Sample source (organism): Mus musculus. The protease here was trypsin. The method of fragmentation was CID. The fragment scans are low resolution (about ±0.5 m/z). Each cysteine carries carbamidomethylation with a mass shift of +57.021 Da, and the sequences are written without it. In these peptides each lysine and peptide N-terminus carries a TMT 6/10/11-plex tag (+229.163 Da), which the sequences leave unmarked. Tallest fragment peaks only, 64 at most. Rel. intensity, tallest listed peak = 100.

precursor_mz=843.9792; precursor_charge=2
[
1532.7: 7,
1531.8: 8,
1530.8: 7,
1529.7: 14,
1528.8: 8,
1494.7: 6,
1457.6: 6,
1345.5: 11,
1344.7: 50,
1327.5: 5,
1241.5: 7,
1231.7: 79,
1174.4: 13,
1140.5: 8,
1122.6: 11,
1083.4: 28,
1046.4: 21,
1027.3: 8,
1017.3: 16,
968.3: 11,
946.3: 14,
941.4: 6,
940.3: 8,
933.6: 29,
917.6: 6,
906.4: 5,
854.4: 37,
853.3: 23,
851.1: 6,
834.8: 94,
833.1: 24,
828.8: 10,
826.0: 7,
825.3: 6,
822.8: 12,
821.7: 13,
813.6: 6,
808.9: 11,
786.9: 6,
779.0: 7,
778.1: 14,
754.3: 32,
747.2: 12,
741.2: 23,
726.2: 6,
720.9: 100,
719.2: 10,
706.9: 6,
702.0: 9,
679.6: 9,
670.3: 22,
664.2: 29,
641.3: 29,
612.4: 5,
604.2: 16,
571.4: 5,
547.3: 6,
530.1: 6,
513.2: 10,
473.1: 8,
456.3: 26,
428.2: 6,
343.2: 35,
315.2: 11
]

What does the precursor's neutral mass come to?
Using (m/z − 1.00728) × 2, the mass is 1685.944 Da.

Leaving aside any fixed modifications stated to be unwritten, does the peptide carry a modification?
The answer is no.

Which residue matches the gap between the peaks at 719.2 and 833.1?
Measured gap 113.9 versus residue mass 114.0: a match to asparagine (N).

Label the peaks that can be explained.
| m/z | ion |
|---|---|
| 604.2 | y(5) |
| 719.2 | y(6) |
| 833.1 | y(7) |
| 946.3 | y(8) |
| 1017.3 | y(9) |
| 670.3 | b(4) |
| 741.2 | b(5) |
| 854.4 | b(6) |
| 968.3 | b(7) |
| 1083.4 | b(8) |
| 1327.5 | b(10) |
| 834.8 | p-H2O^2+ |

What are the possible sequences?
VEIVAINDPFIDL
How sure: 99%

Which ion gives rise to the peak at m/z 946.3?
The identity of the m/z 946.3 peak is y(8): the last 8 residues (INDPFIDL), charge 1+.

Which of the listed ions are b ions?
b4, b5, b6, b7, b8 and b10.

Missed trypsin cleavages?
No, none.

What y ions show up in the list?
y5, y6, y7, y8 and y9.